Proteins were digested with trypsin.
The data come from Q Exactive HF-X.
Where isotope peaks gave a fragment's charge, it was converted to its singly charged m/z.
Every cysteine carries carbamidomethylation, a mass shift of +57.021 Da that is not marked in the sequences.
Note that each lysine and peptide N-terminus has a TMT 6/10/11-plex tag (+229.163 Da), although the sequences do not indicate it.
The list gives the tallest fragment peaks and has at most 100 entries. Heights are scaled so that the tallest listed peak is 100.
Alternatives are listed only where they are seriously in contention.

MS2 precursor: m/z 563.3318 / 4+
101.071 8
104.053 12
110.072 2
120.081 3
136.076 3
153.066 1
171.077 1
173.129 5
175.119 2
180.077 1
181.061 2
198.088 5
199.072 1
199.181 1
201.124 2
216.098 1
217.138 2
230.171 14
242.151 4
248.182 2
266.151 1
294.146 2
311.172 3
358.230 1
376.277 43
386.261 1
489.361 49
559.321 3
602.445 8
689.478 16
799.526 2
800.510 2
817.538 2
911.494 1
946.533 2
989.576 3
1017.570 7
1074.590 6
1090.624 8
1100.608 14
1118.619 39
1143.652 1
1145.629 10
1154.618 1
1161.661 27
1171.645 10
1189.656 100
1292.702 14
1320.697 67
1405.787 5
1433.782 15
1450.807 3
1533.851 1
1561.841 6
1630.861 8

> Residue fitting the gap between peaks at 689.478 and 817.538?
Spacing 128.060 -> glutamine (Q), residue mass 128.059.

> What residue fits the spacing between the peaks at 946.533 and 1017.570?
The residue mass of alanine (A) is 71.037, which matches the gap of 71.037.

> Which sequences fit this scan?
* QARPTYATAMLQSLLK: very high

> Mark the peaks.
- imm Q, 101.07
- imm M, 104.05
- imm Y, 136.08
- internal-SL-CO, 173.13
- internal-QS-H2O, 198.09
- internal-SL, 201.12
- internal-QS, 216.10
- intact tag, 230.17
- internal-LQ, 242.15
- b1, 358.23
- y1, 376.28
- y2, 489.36
- y3, 602.45
- y4, 689.48
- y5-H2O, 799.53
- y5-NH3, 800.51
- y5, 817.54
- b6, 946.53
- a7, 989.58
- b7, 1017.57
- a8, 1090.62
- b8-H2O, 1100.61
- b8, 1118.62
- a9, 1161.66
- b9-H2O, 1171.65
- b9, 1189.66
- a10, 1292.70
- b10, 1320.70
- a11, 1405.79
- b11, 1433.78
- a12, 1533.85
- b12, 1561.84
- b13-H2O, 1630.86